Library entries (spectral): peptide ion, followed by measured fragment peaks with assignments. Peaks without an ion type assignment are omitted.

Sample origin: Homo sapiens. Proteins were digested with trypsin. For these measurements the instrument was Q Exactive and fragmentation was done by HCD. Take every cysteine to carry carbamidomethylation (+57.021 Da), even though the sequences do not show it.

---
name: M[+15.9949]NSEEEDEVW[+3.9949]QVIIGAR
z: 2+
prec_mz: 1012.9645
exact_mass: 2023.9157
moz: [101.07, 175.12, 262.09, 303.18, 349.12, 355.23, 416.26, 529.35, 628.41, 756.47, 946.55, 1045.61, 1174.66, 1289.68, 1418.73, 1547.77, 1676.82, 1763.84]
y: [99, 29, 63, 96, 22, 17, 67, 79, 45, 37, 100, 48, 40, 69, 51, 46, 23, 18]
annotation: ["imm Q", "y1", "b2", "y3", "b3", "internal IIGA", "y4", "y5", "y6", "y7", "y8", "y9", "y10", "y11", "y12", "y13", "y14", "y15"]
How sure: 0.90